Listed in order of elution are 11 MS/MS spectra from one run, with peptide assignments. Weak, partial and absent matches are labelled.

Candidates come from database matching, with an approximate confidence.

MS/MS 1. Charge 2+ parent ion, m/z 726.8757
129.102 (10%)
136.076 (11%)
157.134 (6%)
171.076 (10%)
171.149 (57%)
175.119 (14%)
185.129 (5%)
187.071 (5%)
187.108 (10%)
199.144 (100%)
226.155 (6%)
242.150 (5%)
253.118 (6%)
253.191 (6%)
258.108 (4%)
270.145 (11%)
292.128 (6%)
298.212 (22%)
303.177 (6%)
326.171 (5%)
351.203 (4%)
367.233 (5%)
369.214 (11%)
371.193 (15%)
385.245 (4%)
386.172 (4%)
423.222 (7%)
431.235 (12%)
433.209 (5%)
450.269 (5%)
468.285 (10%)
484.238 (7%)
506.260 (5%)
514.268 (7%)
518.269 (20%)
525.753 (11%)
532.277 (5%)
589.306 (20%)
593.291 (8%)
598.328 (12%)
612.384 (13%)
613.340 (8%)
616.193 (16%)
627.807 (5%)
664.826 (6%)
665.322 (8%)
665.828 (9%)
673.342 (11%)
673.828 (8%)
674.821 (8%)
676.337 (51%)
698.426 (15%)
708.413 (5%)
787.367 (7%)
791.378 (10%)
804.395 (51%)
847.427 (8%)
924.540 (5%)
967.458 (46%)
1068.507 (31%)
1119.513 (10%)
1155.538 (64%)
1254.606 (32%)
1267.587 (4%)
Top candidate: VVVSTYQSASGAGAR
Chance of being right: 99%
Mods: none; Monoisotopic mass: 1451.7369 Da; Precursor neutral mass: 1451.737 Da
Annotated peaks: 136.08 Y immonium, 171.15 a2, 175.12 y1, 187.11 internal-VS, 199.14 b2, 292.13 internal-YQ, 298.21 b3, 303.18 y3, 367.23 b4-H2O, 385.25 b4, 431.24 y5, 468.29 b5-H2O, 484.24 y10++, 518.27 y6, 525.75 y11-H2O++, 589.31 y7, 627.81 y13++, 676.34 y8, 787.37 y9-NH3, 804.40 y9, 847.43 b8-NH3, 967.46 y10, 1068.51 y11, 1155.54 y12, 1254.61 y13

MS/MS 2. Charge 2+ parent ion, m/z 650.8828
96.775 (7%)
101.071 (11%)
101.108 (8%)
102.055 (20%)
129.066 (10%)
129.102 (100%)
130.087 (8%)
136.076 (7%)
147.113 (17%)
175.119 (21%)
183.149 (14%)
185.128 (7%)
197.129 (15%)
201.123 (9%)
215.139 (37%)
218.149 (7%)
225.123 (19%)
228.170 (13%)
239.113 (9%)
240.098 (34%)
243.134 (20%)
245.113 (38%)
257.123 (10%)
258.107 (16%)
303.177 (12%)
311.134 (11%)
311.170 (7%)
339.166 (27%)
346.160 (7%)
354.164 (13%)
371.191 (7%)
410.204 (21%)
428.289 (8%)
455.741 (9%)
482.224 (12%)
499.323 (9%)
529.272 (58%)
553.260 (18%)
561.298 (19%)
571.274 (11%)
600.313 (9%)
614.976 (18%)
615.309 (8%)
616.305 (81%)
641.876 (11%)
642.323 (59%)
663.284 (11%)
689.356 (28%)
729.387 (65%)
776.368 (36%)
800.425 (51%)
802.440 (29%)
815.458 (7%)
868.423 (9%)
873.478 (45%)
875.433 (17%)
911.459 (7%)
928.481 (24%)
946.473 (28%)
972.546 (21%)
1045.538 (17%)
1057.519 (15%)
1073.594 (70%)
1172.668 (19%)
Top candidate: KVTVAIQGESLR
Chance of being right: 99%
Mods: none; Monoisotopic mass: 1299.7510 Da; Precursor neutral mass: 1299.751 Da
Annotated peaks: 101.07 Q immonium, 101.11 a1, 102.06 E immonium, 175.12 y1, 228.17 b2, 428.29 b4, 499.32 b5, 561.30 y5, 641.88 precursor-H2O++, 689.36 y6, 802.44 y7, 873.48 y8, 972.55 y9, 1073.59 y10, 1172.67 y11
Another precursor seems to contribute: QQVAVLEEEEK, charge 2, m/z 651.33; its peaks: 147.11 y1, 257.12 b2, 663.28 y5, 776.37 y6, 875.43 y7, 946.47 y8, 1045.54 y9

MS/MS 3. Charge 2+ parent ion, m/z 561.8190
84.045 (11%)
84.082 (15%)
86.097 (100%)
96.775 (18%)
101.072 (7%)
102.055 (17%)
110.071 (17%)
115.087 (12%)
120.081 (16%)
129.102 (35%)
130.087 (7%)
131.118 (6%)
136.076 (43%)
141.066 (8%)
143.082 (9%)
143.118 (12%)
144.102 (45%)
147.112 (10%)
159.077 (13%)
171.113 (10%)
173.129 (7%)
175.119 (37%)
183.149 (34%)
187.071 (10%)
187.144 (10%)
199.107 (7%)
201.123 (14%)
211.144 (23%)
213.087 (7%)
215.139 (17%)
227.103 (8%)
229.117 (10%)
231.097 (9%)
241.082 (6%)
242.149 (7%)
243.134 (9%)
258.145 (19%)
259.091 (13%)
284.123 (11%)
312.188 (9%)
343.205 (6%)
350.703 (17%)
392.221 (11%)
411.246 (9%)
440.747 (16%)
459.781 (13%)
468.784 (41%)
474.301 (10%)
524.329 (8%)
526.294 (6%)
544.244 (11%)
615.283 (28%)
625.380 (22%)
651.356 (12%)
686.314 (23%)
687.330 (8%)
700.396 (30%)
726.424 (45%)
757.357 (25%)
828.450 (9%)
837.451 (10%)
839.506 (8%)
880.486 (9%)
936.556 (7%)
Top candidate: ADPLTTIVHR
Chance of being right: 99%
Mods: none; Monoisotopic mass: 1121.6193 Da; Precursor neutral mass: 1121.623 Da
Annotated peaks: 86.10 L/I immonium, 110.07 H immonium, 159.08 a2, 175.12 y1, 187.07 b2, 284.12 b3, 312.19 internal-PLT, 411.25 y3, 459.78 y8-H2O++, 468.78 y8++, 524.33 y4, 526.29 y9++, 625.38 y5, 726.42 y6, 839.51 y7, 936.56 y8

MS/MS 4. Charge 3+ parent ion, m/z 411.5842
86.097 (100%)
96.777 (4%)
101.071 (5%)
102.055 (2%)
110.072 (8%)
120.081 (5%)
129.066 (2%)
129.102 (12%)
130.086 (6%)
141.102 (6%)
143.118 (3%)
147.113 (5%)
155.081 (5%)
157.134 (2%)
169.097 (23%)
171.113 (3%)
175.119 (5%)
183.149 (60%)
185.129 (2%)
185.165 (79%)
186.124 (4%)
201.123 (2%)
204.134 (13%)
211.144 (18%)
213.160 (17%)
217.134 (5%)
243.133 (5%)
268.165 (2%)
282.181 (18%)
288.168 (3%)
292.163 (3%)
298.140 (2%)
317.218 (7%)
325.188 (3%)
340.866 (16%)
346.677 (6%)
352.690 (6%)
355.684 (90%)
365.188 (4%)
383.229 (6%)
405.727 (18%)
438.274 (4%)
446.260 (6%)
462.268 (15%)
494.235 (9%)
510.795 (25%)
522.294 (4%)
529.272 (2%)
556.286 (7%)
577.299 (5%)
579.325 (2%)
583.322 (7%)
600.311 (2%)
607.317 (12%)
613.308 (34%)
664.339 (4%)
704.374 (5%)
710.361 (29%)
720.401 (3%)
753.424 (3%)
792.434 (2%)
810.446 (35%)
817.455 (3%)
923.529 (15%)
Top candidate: VIPLGGLHEIGK
Chance of being right: 99%
Mods: none; Monoisotopic mass: 1231.7289 Da; Precursor neutral mass: 1231.731 Da
Annotated peaks: 86.10 L/I immonium, 102.06 E immonium, 110.07 H immonium, 129.10 y1-H2O, 130.09 y1-NH3, 143.12 internal-LG-CO, 147.11 y1, 171.11 internal-LG, 183.15 internal-IP-CO, 185.17 a2, 186.12 y2-H2O, 204.13 y2, 211.14 internal-IP, 213.16 b2, 243.13 internal-EI, 268.17 internal-PLG, 292.16 y5++, 317.22 y3, 325.19 internal-PLGG, 340.87 y10+++, 365.19 internal-GGLH, 405.73 y8++, 438.27 internal-PLGGL, 446.26 y4, 462.27 y9++, 510.80 y10++, 583.32 y5, 753.42 y7, 792.43 y8-H2O, 810.45 y8, 923.53 y9

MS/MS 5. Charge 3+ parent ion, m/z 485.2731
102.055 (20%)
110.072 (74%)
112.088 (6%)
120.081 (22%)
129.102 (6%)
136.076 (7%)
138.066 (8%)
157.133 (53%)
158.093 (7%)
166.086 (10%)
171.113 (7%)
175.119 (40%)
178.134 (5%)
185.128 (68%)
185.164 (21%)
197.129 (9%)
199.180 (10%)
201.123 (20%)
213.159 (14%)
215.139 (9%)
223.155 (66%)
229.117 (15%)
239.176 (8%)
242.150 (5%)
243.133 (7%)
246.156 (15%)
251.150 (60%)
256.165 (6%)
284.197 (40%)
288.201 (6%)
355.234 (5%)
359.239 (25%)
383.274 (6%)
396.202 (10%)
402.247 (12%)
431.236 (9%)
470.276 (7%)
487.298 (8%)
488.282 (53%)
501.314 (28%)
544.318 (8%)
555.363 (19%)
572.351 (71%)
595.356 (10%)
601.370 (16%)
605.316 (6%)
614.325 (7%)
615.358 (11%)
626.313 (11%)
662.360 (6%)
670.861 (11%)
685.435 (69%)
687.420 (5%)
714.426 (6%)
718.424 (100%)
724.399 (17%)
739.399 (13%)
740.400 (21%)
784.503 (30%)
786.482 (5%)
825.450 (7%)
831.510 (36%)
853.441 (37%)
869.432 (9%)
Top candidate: LLRPDEEIELAR
Chance of being right: 99%
Mods: none; Monoisotopic mass: 1452.7936 Da; Precursor neutral mass: 1452.797 Da
Annotated peaks: 102.06 E immonium, 112.09 R-NH3 immonium, 158.09 y1-NH3, 175.12 y1, 199.18 a2, 246.16 y2, 359.24 y3, 383.27 b3, 470.28 y4-H2O, 488.28 y4, 595.36 b5, 601.37 y5, 605.32 y10-H2O++, 614.33 y10++, 670.86 y11++, 724.40 b6, 825.45 a7, 853.44 b7

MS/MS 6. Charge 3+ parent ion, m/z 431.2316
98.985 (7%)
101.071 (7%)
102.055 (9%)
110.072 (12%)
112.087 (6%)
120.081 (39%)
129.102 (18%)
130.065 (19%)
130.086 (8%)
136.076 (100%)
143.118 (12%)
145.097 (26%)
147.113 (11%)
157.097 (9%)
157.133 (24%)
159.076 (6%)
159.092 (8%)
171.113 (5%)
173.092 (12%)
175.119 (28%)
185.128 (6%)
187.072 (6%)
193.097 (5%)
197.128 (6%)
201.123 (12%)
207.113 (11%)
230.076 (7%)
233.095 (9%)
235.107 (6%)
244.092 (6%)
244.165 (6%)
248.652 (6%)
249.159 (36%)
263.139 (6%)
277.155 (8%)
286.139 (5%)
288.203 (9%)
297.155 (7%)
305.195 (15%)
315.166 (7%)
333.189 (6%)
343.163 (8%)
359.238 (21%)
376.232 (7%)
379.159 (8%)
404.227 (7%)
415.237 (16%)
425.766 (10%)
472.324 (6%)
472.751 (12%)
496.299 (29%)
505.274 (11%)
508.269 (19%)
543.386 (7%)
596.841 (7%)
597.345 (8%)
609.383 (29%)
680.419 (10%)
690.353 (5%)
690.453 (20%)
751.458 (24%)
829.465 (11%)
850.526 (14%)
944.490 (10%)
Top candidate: LYADGYIHALR
Chance of being right: 50%
Not ruled out: IYADGYLHALR (prob. 50%)
The I/L forms fit the peaks equally well.
Precursor neutral mass: 1290.673 Da
Annotated peaks (best match): 110.07 H immonium, 112.09 R-NH3 immonium, 136.08 Y immonium, 157.13 internal-AL-CO, 159.08 internal-AD-CO, 175.12 y1, 185.13 internal-AL, 187.07 internal-AD, 207.11 internal-YA-CO, 235.11 internal-YA, 244.09 internal-ADG, 248.65 y4++, 249.16 a2, 277.16 b2, 288.20 y2, 305.20 y5++, 359.24 y3, 415.24 y7++, 472.75 y8++, 496.30 y4, 508.27 y9++, 609.38 y5, 829.47 y7, 944.49 y8

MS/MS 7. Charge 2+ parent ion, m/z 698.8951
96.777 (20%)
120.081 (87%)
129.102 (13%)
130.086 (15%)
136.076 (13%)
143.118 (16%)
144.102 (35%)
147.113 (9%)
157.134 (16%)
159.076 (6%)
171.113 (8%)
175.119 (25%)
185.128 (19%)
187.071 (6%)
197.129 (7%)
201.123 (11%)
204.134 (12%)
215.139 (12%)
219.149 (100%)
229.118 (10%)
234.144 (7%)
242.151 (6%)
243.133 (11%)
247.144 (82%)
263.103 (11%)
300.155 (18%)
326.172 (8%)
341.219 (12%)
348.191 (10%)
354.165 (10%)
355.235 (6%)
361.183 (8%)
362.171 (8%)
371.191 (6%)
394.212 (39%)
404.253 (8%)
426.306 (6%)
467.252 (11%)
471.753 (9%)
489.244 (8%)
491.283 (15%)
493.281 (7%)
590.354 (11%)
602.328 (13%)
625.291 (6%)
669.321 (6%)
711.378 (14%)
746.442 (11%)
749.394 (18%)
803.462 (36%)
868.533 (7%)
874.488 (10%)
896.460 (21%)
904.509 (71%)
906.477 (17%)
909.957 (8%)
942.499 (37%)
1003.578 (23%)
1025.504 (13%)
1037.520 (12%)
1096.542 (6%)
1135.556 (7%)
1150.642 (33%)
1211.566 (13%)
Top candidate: FVFVTGGVVSSIGK
Chance of being right: 99%
Mods: none; Monoisotopic mass: 1395.7762 Da; Precursor neutral mass: 1395.776 Da
Annotated peaks: 120.08 F immonium, 129.10 y1-H2O, 130.09 y1-NH3, 143.12 internal-IG-CO, 147.11 y1, 159.08 internal-TG, 171.11 internal-IG, 201.12 internal-VT, 204.13 y2, 219.15 a2, 247.14 b2, 348.19 internal-FVT, 394.21 b3, 404.25 y4, 491.28 y5, 493.28 b4, 590.35 y6, 746.44 y8, 803.46 y9, 904.51 y10, 1003.58 y11, 1150.64 y12

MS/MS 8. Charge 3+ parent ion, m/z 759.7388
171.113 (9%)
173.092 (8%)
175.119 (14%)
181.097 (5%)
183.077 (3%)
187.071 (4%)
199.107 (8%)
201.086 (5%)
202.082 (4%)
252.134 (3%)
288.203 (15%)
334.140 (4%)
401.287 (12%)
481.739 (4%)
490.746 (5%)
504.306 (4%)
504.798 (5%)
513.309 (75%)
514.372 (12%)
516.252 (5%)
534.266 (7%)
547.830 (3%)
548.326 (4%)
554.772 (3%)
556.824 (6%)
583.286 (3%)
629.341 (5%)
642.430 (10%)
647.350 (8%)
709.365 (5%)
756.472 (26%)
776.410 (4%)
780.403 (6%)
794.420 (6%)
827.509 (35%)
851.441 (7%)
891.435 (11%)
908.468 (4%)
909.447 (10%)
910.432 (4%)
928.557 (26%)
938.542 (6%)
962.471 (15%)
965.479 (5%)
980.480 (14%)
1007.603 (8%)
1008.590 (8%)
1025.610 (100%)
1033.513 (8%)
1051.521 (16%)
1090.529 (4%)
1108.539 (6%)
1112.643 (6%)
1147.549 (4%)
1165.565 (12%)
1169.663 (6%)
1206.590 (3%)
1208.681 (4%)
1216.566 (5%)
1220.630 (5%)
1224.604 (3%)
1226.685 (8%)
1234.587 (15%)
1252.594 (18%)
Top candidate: EAPVHLFDAAGGSPTANQLILR
Chance of being right: 99%
Mods: none; Monoisotopic mass: 2276.1913 Da; Precursor neutral mass: 2276.195 Da
Annotated peaks: 171.11 internal-PT-CO, 173.09 a2, 175.12 y1, 181.10 internal-PT-H2O, 183.08 b2-H2O, 187.07 internal-DA, 199.11 internal-PT, 201.09 b2, 202.08 internal-GGS, 288.20 y2, 334.14 internal-FDA, 401.29 y3, 481.74 b9-H2O++, 490.75 b9++, 504.31 y9-H2O++, 504.80 y9-NH3++, 513.31 y9++, 514.37 y4, 516.25 b5-H2O, 534.27 b5, 554.77 b11++, 556.82 y10++, 583.29 b12++, 629.34 b6-H2O, 642.43 y5, 647.35 b6, 709.37 internal-PVHLFD, 756.47 y6, 776.41 b7-H2O, 794.42 b7, 827.51 y7, 891.44 b8-H2O, 909.45 b8, 928.56 y8, 962.47 b9-H2O, 980.48 b9, 1007.60 y9-H2O, 1008.59 y9-NH3, 1025.61 y9, 1033.51 b10-H2O, 1051.52 b10, 1090.53 b11-H2O, 1108.54 b11, 1112.64 y10, 1147.55 b12-H2O, 1165.57 b12, 1169.66 y11, 1208.68 y12-H2O, 1224.60 a13, 1226.69 y12, 1234.59 b13-H2O, 1252.59 b13

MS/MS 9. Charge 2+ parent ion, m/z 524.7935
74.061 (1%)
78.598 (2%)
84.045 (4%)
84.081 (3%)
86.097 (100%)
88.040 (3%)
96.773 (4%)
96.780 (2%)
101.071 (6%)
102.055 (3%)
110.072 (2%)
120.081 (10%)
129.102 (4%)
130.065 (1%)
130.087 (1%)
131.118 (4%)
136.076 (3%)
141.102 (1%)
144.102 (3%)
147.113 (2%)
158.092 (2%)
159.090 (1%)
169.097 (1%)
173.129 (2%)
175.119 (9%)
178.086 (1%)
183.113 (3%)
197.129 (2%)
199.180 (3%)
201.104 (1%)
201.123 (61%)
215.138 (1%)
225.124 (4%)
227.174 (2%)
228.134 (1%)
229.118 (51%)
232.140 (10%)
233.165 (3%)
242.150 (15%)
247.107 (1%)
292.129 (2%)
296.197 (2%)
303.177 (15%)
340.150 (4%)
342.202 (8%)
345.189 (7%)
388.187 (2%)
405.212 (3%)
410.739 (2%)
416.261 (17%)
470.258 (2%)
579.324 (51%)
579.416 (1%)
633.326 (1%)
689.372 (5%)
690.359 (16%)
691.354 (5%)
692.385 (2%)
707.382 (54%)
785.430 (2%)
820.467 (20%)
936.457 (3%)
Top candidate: DLIQYIAGR
Chance of being right: 99%
Mods: none; Monoisotopic mass: 1047.5713 Da; Precursor neutral mass: 1047.572 Da
Annotated peaks: 84.05 Q-NH3 immonium, 86.10 L/I immonium, 88.04 a1, 101.07 Q immonium, 136.08 Y immonium, 158.09 y1-NH3, 175.12 y1, 199.18 internal-LI-CO, 201.12 a2, 227.17 internal-LI, 229.12 b2, 232.14 y2, 242.15 internal-IQ, 292.13 internal-QY, 303.18 y3, 342.20 b3, 405.21 internal-IQY, 410.74 y7++, 416.26 y4, 470.26 b4, 579.32 y5, 633.33 b5, 690.36 y6-NH3, 691.35 y6-NH3 isotope, 707.38 y6, 820.47 y7

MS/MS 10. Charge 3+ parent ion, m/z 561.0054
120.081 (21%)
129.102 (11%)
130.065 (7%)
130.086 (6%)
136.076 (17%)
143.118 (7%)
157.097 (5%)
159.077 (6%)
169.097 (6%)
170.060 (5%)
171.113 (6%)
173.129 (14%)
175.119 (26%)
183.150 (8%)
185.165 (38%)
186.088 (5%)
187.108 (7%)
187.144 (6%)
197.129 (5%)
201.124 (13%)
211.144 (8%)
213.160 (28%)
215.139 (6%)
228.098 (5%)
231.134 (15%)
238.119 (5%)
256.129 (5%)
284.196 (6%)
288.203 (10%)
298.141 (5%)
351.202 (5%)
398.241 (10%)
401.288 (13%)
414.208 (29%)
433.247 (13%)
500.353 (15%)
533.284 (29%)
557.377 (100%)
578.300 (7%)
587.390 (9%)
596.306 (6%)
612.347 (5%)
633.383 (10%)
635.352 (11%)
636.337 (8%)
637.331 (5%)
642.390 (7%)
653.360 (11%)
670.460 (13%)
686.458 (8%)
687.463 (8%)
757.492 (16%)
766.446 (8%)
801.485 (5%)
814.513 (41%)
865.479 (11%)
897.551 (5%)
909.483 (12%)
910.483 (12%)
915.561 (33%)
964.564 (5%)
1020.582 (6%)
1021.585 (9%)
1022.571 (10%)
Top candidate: IVANPGTITGSIGVIIR
Chance of being right: 50%
Not ruled out: IVANPGTITGSIGVILR (prob. 50%)
The I/L forms fit the peaks equally well.
Precursor neutral mass: 1679.994 Da
Annotated peaks (best match): 129.10 internal-GV-CO, 143.12 internal-VA-CO, 157.10 internal-GV, 159.08 internal-GT, 171.11 internal-VA, 173.13 internal-SI-CO, 175.12 y1, 185.17 a2, 186.09 internal-AN, 187.14 internal-TI-CO, 197.13 internal-TI-H2O, 201.12 internal-SI, 213.16 b2, 215.14 internal-TI, 238.12 internal-PGT-H2O, 256.13 internal-PGT, 284.20 b3, 288.20 y2, 398.24 b4, 401.29 y3, 500.35 y4, 557.38 y5, 633.38 y13-H2O++, 635.35 b7-H2O, 636.34 b7-NH3, 637.33 b7-NH3 isotope, 642.39 y13++, 653.36 b7, 670.46 y6, 757.49 y7, 766.45 b8, 814.51 y8, 897.55 y9-H2O, 915.56 y9

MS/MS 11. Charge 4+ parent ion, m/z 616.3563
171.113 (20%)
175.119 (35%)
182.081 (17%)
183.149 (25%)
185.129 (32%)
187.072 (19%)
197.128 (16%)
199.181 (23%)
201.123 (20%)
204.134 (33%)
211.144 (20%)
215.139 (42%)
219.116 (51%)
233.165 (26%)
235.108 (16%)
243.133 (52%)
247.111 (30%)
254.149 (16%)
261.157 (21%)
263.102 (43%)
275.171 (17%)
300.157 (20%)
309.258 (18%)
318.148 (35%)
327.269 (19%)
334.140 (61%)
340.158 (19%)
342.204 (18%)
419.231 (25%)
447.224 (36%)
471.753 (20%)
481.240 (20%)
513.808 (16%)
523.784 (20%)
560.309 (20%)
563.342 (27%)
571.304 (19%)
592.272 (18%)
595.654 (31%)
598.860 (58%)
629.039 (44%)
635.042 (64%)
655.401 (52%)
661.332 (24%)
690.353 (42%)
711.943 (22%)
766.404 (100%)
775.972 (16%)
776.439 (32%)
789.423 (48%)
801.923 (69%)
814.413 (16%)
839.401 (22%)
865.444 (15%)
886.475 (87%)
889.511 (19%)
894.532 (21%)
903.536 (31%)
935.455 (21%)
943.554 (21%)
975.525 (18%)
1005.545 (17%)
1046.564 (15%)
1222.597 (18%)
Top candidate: FDAILPPGTGAILAVAASRPAVVAGK
Chance of being right: 99%
Mods: none; Monoisotopic mass: 2461.4057 Da; Precursor neutral mass: 2461.396 Da
Annotated peaks: 204.13 y2, 235.11 a2, 263.10 b2, 275.17 y3, 300.16 internal-DAI, 334.14 b3, 419.23 a4, 447.22 b4, 481.24 internal-PPGTGA, 513.81 y11++, 560.31 b5, 563.34 y12++, 598.86 y13++, 635.04 y21+++, 655.40 y14++, 711.94 y15++, 775.97 y17++, 894.53 y20-H2O++, 903.54 y20++, 943.55 y21-NH3++

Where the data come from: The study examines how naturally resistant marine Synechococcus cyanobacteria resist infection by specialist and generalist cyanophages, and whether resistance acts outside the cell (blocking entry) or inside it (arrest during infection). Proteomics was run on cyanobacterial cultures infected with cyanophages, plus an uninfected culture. Conditions of this sample: organism: Synechococcus; treatment: cyanophage infection. Digestion protease: trypsin. Which instrument and fragmentation? Q Exactive and HCD.